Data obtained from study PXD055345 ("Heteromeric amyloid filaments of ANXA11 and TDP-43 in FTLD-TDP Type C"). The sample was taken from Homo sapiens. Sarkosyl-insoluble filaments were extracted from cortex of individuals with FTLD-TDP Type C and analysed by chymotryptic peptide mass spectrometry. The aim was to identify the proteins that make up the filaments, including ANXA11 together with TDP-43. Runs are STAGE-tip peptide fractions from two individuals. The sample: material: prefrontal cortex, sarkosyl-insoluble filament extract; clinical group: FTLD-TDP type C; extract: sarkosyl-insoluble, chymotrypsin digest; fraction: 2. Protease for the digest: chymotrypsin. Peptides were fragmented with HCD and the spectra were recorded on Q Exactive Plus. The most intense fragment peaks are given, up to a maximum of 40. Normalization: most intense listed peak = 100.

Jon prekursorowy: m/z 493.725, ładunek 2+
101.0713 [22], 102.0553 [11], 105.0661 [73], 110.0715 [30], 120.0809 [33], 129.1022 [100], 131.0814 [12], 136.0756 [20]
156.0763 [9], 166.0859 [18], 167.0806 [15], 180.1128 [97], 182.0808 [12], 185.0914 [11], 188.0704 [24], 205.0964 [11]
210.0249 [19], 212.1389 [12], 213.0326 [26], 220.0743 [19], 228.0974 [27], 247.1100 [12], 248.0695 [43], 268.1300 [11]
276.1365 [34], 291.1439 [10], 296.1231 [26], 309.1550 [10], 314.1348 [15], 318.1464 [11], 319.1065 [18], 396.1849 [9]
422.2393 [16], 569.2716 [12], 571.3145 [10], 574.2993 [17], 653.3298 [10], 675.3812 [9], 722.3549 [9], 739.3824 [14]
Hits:
  SC(cam)AVM(ox)KQF (99%)
Calculated monoisotopic mass: 985.4361 Da | Bond coverage: 5 of 7 | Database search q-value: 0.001 | From protein: RNA-binding protein 14 (RBM14, Q96PK6) | Precursor neutral mass: 985.435 Da | Termini: one end was not made by the enzyme
Assigned peaks:
b2	248.0695
imm. F	120.0809
imm. Q	101.0713
a2	220.0743
y1	166.0859
b3	319.1065
y3	422.2393
y6	739.3824
y4	569.2716
internal AVM(ox)	318.1464
y6-17	722.3549
y6-64	675.3812